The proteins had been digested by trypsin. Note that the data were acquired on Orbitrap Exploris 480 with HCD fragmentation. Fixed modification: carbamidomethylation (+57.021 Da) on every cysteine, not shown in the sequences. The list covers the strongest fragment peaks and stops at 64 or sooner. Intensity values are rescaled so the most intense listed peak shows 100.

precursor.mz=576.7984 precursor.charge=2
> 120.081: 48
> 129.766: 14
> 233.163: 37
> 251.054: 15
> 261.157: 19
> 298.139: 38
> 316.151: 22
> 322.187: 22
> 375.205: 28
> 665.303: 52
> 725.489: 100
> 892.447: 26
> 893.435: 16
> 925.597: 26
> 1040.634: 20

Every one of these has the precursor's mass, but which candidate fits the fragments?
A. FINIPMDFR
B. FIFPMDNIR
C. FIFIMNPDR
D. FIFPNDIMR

A fits best. Counting the matched b and y ions gives 5 for A, 2 for B, 2 for C and 2 for D.

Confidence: 98%
Assigned peaks: immonium F = 120.081, a2+ = 233.163, b2+ = 261.157, y2+ = 322.187, b3+ = 375.205, y5+ = 665.303, y7+ = 892.447